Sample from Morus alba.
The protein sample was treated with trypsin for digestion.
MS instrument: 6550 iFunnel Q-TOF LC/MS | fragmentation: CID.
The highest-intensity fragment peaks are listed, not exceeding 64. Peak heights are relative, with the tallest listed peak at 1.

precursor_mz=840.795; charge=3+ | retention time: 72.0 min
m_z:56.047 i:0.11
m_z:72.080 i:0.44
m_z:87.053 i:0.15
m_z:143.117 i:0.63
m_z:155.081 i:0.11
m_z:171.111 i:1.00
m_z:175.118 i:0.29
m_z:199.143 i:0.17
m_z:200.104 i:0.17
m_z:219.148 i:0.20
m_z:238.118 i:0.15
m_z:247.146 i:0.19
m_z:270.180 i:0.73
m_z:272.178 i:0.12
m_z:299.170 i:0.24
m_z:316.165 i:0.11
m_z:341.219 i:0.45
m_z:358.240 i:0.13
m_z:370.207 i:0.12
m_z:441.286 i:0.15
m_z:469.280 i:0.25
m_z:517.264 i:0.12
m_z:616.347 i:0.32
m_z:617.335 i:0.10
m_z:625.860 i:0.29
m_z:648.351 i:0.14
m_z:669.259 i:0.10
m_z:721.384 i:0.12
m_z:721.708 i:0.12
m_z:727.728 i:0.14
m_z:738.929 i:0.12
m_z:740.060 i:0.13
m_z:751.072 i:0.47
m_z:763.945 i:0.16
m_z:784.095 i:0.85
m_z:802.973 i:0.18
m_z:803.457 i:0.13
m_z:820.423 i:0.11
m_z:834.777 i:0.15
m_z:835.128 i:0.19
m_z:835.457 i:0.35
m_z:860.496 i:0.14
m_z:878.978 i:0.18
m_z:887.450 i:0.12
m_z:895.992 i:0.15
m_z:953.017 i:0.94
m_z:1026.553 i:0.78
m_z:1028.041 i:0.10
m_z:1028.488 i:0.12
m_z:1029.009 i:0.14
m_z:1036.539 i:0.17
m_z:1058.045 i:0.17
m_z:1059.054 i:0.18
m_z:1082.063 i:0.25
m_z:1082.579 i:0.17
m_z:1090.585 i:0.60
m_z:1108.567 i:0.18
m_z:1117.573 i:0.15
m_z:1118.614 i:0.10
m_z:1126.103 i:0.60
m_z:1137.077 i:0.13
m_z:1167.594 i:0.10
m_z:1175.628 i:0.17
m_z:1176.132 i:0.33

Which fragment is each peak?
mz,ion
175.118,y1 +R
625.860,y11(2+)
738.929,y13(2+) +LL
802.973,y14(2+) +Q
860.496,y15(2+) +D
895.992,y16(2+) +A
953.017,y17(2+) +N
1026.553,y18(2+) +F
1090.585,y19(2+) +Q
1126.103,y20(2+) +A
751.072,y20(3+)
1175.628,y21(2+) +V
784.095,y21(3+)
171.111,b2 +AV
270.180,b3 +V
341.219,b4 +A
469.280,b5 +Q
616.347,b6 +F
441.286,y4-NH3
617.335,y11-NH3(2+)
1082.063,y19-NH3(2+)
1117.573,y20-NH3(2+)
1059.054,b20-NH3(2+)
143.117,a2
834.777,parent-H2O(3+)
835.128,parent-NH3(3+)
199.143,internal-VV
200.104,internal-AQ
299.170,internal-VAQ
72.080,imm. V
835.457,parent-NH3(3+) iso1
1176.132,y21(2+) iso1

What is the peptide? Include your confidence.
AVVAQFNADQLLTDRPHVSALVR (99%)